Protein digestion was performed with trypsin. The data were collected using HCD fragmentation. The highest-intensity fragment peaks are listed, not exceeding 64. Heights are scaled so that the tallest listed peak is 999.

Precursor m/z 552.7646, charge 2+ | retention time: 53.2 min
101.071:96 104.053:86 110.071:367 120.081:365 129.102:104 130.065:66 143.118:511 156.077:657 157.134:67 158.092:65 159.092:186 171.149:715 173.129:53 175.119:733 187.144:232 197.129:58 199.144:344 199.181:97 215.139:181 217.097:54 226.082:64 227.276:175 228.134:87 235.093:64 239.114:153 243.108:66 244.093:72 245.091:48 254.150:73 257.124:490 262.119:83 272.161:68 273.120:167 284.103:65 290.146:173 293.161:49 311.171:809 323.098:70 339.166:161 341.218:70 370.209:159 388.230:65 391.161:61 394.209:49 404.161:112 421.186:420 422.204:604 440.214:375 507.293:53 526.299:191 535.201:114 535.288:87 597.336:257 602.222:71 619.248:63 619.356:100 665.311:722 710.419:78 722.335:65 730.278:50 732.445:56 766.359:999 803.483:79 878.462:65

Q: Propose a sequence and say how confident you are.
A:
1. (pyro)-QGGITLMMDR - 99%

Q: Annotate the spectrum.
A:
mz,ion
766.36,y6
311.17,a4
175.12,y1
665.31,y5
422.20,b5-H2O
421.19,y3
440.21,b5
290.15,y2
273.12,y2-NH3
339.17,b4
535.20,y4-NH3
404.16,y3-NH3
101.07,imm. Q
228.13,internal-GGI
535.29,b6-H2O
104.05,imm. M
254.15,internal-GIT-H2O
272.16,internal-GIT
158.09,y1-NH3
226.08,b3

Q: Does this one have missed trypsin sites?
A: None.